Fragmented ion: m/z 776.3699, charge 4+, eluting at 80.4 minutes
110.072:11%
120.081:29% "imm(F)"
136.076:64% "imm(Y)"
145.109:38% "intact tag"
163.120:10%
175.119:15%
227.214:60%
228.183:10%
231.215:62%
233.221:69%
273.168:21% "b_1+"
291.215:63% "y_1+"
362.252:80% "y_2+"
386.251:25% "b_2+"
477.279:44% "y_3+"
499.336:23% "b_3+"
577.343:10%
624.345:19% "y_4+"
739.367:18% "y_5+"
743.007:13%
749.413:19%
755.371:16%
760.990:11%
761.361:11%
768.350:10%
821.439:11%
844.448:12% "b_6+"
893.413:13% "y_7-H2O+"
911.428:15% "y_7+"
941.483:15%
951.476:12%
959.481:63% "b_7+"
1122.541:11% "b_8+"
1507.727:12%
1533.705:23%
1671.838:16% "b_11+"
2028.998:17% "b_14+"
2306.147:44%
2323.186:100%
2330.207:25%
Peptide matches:
- [iTRAQ4plex]-QLLTEDDYYNK[iTRAQ4plex]LDEYGDDFDAK[iTRAQ4plex]	fairly confident, 90%
Modified residues: an iTRAQ 4-plex tag on the N-terminus, an iTRAQ 4-plex tag on K11 and an iTRAQ 4-plex tag on K22
Elemental formula: C130[13C]9H204N29[15N]3O48
Calculated monoisotopic mass: 3101.4719 Da
Error: -6.9 ppm
Matched intensity: 50%
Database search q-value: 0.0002
Source protein: DNA-directed RNA polymerase subunit beta' (rpoC, Q5F5R6)
Measured neutral mass: 3101.450 Da

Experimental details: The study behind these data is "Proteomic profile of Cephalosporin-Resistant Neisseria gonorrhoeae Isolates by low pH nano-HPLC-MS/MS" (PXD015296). Material from Neisseria gonorrhoeae was analysed. Recorded for this sample: material: cells; medium: GC agar; time: 20 h growth; extract: whole-cell lysate, tryptic peptides; itraq channels: reference strain ATCC 49226 (114) and three cephalosporin-resistant clinical isolates (115, 116, 117). Protease: trypsin. Tandem mass spectra were obtained on Q Exactive.